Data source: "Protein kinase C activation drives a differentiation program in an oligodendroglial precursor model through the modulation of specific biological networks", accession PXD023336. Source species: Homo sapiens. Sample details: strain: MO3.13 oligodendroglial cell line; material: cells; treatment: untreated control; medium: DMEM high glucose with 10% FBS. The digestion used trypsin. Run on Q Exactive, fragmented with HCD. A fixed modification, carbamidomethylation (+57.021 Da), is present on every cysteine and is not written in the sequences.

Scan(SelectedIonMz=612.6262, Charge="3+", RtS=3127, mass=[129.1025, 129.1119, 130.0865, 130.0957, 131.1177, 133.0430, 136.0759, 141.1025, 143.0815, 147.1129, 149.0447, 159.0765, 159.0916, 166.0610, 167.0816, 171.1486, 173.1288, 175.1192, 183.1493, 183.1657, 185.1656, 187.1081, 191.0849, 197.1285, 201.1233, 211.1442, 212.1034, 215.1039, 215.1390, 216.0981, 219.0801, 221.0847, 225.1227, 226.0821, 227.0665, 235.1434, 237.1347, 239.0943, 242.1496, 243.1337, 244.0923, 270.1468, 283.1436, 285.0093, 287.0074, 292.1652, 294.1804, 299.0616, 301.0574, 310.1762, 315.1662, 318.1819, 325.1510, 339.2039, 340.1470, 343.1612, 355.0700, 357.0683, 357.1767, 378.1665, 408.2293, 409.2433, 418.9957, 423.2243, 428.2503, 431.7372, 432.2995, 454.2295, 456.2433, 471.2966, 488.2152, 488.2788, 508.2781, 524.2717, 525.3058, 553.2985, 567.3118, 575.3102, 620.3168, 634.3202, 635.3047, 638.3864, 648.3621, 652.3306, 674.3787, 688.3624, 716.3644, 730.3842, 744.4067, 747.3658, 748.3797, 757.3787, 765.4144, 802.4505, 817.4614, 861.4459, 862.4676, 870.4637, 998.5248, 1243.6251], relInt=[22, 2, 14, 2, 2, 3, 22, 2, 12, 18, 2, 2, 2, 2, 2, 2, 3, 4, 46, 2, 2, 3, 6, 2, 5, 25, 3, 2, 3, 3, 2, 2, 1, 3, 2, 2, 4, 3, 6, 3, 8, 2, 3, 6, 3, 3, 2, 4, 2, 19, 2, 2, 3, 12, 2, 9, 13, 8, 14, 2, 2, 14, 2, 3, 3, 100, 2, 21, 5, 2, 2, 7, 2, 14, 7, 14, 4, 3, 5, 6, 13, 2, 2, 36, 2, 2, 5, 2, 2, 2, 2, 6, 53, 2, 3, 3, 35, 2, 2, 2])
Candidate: SMSSSLSASQLHTVNMR (confidence 0.90)
Calculated monoisotopic mass: 1834.8666 Da; Matched intensity: 4%; Bond coverage: 7 of 16; Protein: Mediator of RNA polymerase II transcription subunit 24 (MED24, O75448); Residues: 878-894; Taxon: Homo sapiens; Order taken from the database: S1-M2, S3-L6, S7-S9, T13-M16
Matched peaks: 757.3787 y(6), 191.0849 a(2), 620.3168 y(5), 175.1192 y(1), 219.0801 b(2), 870.4637 y(7), 1243.6251 y(11), 998.5248 y(8)